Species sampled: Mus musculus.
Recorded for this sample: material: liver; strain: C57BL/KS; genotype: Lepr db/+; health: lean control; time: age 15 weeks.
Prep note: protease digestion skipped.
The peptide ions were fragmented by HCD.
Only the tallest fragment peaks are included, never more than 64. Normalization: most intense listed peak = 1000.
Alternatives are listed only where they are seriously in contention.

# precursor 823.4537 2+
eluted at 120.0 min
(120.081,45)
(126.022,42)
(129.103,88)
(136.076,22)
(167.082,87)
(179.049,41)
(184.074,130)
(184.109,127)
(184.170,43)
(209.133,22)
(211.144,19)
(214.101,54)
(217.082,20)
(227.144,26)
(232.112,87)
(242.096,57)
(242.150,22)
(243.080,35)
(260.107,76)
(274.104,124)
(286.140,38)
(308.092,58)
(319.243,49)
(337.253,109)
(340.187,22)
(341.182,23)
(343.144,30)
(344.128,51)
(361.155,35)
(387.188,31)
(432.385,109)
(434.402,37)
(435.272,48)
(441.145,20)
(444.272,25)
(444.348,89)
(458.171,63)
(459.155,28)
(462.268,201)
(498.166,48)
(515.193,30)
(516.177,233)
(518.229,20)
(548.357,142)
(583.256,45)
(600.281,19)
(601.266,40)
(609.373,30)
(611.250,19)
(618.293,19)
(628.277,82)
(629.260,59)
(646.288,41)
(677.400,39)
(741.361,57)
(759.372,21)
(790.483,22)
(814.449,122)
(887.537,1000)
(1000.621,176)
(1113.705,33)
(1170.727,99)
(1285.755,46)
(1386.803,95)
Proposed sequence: QMTDGLIPLEIRFL
ID confidence: 99%
Calculated monoisotopic mass: 1644.8909 Da | Precursor error: +1.2 ppm | Backbone bonds with an ion: 10 of 13 | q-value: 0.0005 | Observed mass: 1644.893 Da
Interpreted peaks:
(120.081,45) "imm F"
(126.022,42) "?"
(129.103,88) "?"
(136.076,22) "?"
(167.082,87) "?"
(179.049,41) "?"
(184.074,130) "?"
(184.109,127) "?"
(184.170,43) "?"
(209.133,22) "?"
(211.144,19) "int(IP)"
(214.101,54) "?"
(217.082,20) "int(TD)"
(227.144,26) "?"
(232.112,87) "a2"
(242.096,57) "b2-H2O"
(242.150,22) "?"
(243.080,35) "b2-NH3"
(260.107,76) "b2"
(274.104,124) "int(TDG)"
(286.140,38) "int(DGL)"
(308.092,58) "?"
(319.243,49) "?"
(337.253,109) "?"
(340.187,22) "int(PLE)"
(341.182,23) "?"
(343.144,30) "b3-H2O"
(344.128,51) "b3-NH3"
(361.155,35) "b3"
(387.188,31) "int(TDGL)"
(432.385,109) "?"
(434.402,37) "?"
(435.272,48) "y3"
(441.145,20) "?"
(444.272,25) "y7++"
(444.348,89) "?"
(458.171,63) "b4-H2O"
(459.155,28) "b4-NH3"
(462.268,201) "?"
(498.166,48) "?"
(515.193,30) "b5-H2O"
(516.177,233) "b5-NH3"
(518.229,20) "?"
(548.357,142) "y4"
(583.256,45) "?"
(600.281,19) "?"
(601.266,40) "?"
(609.373,30) "int(PLEIR)"
(611.250,19) "?"
(618.293,19) "a6"
(628.277,82) "b6-H2O"
(629.260,59) "b6-NH3"
(646.288,41) "b6"
(677.400,39) "y5"
(741.361,57) "b7-H2O"
(759.372,21) "b7"
(790.483,22) "y6"
(814.449,122) "precursor-H2O++"
(887.537,1000) "y7"
(1000.621,176) "y8"
(1113.705,33) "y9"
(1170.727,99) "y10"
(1285.755,46) "y11"
(1386.803,95) "y12"